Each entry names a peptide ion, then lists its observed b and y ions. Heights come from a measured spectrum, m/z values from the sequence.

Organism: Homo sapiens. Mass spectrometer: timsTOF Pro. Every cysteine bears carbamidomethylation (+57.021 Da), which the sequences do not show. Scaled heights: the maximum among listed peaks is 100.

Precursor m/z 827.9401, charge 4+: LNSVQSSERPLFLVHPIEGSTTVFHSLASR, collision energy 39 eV
peak 533.304 / 54 y5
peak 606.323 / 55 b11(2+)
peak 670.363 / 85 y6
peak 736.399 / 37 b13(2+)
peak 752.891 / 64 y14(2+)
peak 801.418 / 72 y15(2+)
peak 817.432 / 43 y7
peak 854.462 / 70 b15(2+)
peak 869.947 / 67 y16(2+)
peak 916.500 / 6 y8
peak 1118.595 / 62 y10
peak 1146.603 / 66 b21(2+)
peak 1154.626 / 100 y21(2+)
peak 1197.127 / 38 b22(2+)
peak 1358.706 / 47 b12
peak 1391.691 / 43 y13
peak 1570.859 / 61 b14

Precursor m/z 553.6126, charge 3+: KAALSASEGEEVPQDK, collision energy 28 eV
peak 262.140 / 22 y2
peak 384.261 / 22 b4
peak 390.198 / 23 y3
peak 451.217 / 48 y8(2+)
peak 471.293 / 31 b5
peak 487.251 / 100 y4
peak 542.330 / 27 b6
peak 586.320 / 24 y5
peak 586.793 / 33 b12(2+)
peak 629.362 / 27 b7
peak 699.349 / 12 b14(2+)
peak 715.362 / 28 y6
peak 756.862 / 40 b15(2+)
peak 758.404 / 19 b8
peak 815.426 / 21 b9
peak 901.426 / 66 y8
peak 944.468 / 21 b10

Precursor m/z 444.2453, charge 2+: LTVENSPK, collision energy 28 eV
peak 244.166 / 73 y2
peak 331.198 / 47 y3
peak 445.241 / 56 y4
peak 574.283 / 100 y5
peak 673.352 / 52 y6
peak 774.399 / 72 y7

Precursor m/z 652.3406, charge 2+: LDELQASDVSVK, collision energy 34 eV
peak 229.118 / 54 b2
peak 246.181 / 33 y2
peak 333.213 / 46 y3
peak 358.161 / 100 b3
peak 432.282 / 56 y4
peak 471.245 / 63 b4
peak 547.309 / 51 y5
peak 634.341 / 77 y6
peak 670.341 / 5 b6
peak 705.378 / 83 y7
peak 757.373 / 34 b7
peak 833.436 / 79 y8
peak 946.520 / 45 y9
peak 1058.500 / 26 b10
peak 1075.563 / 31 y10
peak 1157.568 / 37 b11
peak 1190.590 / 18 y11

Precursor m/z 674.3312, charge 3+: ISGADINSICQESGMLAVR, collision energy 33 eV
peak 367.205 / 47 y7(2+)
peak 444.209 / 91 b5
peak 458.309 / 56 y4
peak 495.755 / 53 y9(2+)
peak 557.293 / 39 b6
peak 575.771 / 100 y10(2+)
peak 589.349 / 9 y5
peak 646.370 / 92 y6
peak 671.336 / 62 b7
peak 733.403 / 50 y7
peak 758.368 / 30 b8
peak 862.445 / 52 y8
peak 871.452 / 30 b9
peak 954.451 / 52 y18(2+)
peak 990.504 / 43 y9
peak 1031.483 / 39 b10
peak 1150.534 / 72 y10
peak 1263.618 / 34 y11

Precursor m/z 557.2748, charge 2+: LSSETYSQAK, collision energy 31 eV
peak 346.208 / 59 y3
peak 596.304 / 63 y5
peak 697.352 / 100 y6
peak 913.426 / 35 y8
peak 1000.458 / 19 y9

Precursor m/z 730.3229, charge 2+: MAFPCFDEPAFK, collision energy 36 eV
peak 294.181 / 49 y2
peak 350.153 / 51 b3
peak 365.218 / 49 y3
peak 447.206 / 51 b4
peak 462.271 / 77 y4
peak 591.314 / 34 y5
peak 706.341 / 45 y6
peak 853.409 / 63 y7
peak 1013.440 / 91 y8
peak 1110.492 / 100 y9
peak 1257.561 / 31 y10

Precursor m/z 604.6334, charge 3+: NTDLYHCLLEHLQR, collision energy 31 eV
peak 277.164 / 100 y4(2+)
peak 303.178 / 50 y2
peak 331.125 / 24 b3
peak 416.262 / 50 y3
peak 444.209 / 37 b4
peak 553.320 / 45 y4
peak 603.314 / 94 y9(2+)
peak 682.363 / 78 y5
peak 741.388 / 41 y11(2+)
peak 798.901 / 49 y12(2+)
peak 849.425 / 32 y13(2+)
peak 904.362 / 31 b7
peak 908.531 / 44 y7
peak 1068.562 / 38 y8

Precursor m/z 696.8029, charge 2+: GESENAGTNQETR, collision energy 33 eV
peak 274.103 / 26 b3
peak 403.146 / 27 b4
peak 405.209 / 17 y3
peak 533.268 / 34 y4
peak 588.226 / 23 b6
peak 645.247 / 34 b7
peak 647.311 / 42 y5
peak 746.295 / 23 b8
peak 748.358 / 6 y6
peak 805.380 / 100 y7
peak 860.338 / 13 b9
peak 876.417 / 32 y8
peak 990.460 / 38 y9
peak 1119.503 / 11 y10
peak 1206.535 / 14 y11

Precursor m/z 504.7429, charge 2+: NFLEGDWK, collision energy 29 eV
peak 333.192 / 43 y2
peak 375.203 / 61 b3
peak 448.219 / 23 y3
peak 504.245 / 43 b4
peak 505.241 / 54 y4
peak 634.283 / 41 y5
peak 747.367 / 100 y6
peak 894.436 / 37 y7

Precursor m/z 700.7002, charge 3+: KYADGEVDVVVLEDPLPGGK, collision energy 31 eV
peak 261.156 / 84 y3
peak 358.208 / 77 y4
peak 489.232 / 71 b9(2+)
peak 512.787 / 71 y10(2+)
peak 538.767 / 83 b10(2+)
peak 568.345 / 80 y6
peak 588.301 / 52 b11(2+)
peak 664.294 / 100 b6
peak 683.372 / 50 y7
peak 763.362 / 32 b7
peak 812.415 / 32 y8
peak 878.389 / 57 b8
peak 925.499 / 64 y9
peak 977.457 / 23 b9
peak 1024.567 / 68 y10
peak 1076.526 / 71 b10
peak 1123.636 / 55 y11
peak 1175.594 / 40 b11

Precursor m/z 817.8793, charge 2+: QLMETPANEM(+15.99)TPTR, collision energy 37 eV
peak 242.150 / 69 b2
peak 373.190 / 47 b3
peak 373.219 / 26 y3
peak 474.267 / 52 y4
peak 502.233 / 42 b4
peak 603.281 / 57 b5
peak 621.302 / 22 y5
peak 750.345 / 35 y6
peak 935.425 / 39 y8
peak 1032.478 / 100 y9
peak 1133.526 / 36 y10
peak 1262.568 / 5 y11
peak 1393.609 / 5 y12